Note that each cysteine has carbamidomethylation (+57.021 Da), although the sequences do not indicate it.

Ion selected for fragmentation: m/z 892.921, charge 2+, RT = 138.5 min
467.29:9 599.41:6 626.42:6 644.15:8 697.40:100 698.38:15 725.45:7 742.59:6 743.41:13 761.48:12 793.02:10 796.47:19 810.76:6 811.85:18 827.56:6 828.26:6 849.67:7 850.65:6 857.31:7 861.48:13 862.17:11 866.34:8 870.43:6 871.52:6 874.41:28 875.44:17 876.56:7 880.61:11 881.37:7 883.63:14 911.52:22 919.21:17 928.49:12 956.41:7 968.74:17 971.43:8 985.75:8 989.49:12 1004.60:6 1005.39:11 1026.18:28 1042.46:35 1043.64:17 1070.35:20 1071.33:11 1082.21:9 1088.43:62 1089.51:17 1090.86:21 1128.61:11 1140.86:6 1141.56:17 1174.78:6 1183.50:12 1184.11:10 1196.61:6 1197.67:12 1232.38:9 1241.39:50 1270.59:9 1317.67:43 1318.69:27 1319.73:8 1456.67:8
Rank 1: SLQWEVMDVPFYDR - 99%
Modifications: none
Formula: C82H117N19O24S
Monoisotopic mass: 1783.8240 Da
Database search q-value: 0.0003
Species: Magallana gigas
Fragment ions:
467.29 9 ?
599.41 6 ?
626.42 6 b_5-H2O
644.15 8 ?
697.40 100 y_5
698.38 15 y_5 isotope
725.45 7 b_6-H2O
742.59 6 ?
743.41 13 b_6
761.48 12 ?
793.02 10 y_12++
796.47 19 y_6
810.76 6 ?
811.85 18 ?
827.56 6 ?
828.26 6 ?
849.67 7 y_13++
850.65 6 ?
857.31 7 b_7-NH3
861.48 13 ?
862.17 11 ?
866.34 8 ?
870.43 6 ?
871.52 6 ?
874.41 28 b_7
875.44 17 b_7 isotope
876.56 7 ?
880.61 11 ?
881.37 7 ?
883.63 14 ?
911.52 22 y_7
919.21 17 ?
928.49 12 ?
956.41 7 ?
968.74 17 ?
971.43 8 b_8-H2O
985.75 8 ?
989.49 12 b_8
1004.60 6 ?
1005.39 11 ?
1026.18 28 ?
1042.46 35 y_8
1043.64 17 y_8 isotope
1070.35 20 ?
1071.33 11 ?
1082.21 9 ?
1088.43 62 b_9
1089.51 17 b_9 isotope
1090.86 21 ?
1128.61 11 ?
1140.86 6 ?
1141.56 17 y_9
1174.78 6 ?
1183.50 12 ?
1184.11 10 ?
1196.61 6 ?
1197.67 12 ?
1232.38 9 ?
1241.39 50 ?
1270.59 9 y_10
1317.67 43 ?
1318.69 27 ?
1319.73 8 ?
1456.67 8 y_11

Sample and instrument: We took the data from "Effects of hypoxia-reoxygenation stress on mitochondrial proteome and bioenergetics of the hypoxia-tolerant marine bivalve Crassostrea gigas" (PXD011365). Material from Magallana gigas was analysed. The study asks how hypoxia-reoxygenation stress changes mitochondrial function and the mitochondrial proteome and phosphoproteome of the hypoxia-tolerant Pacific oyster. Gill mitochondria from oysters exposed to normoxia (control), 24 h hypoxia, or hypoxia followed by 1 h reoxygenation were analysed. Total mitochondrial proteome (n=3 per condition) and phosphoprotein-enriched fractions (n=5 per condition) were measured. Recorded for this sample: material: gill mitochondria; extract: phosphoprotein-enriched mitochondrial proteins. The peptides come from proteins digested with trypsin. The spectra were recorded with CID fragmentation. Low-resolution MS/MS; allow 0.5 m/z on fragment masses.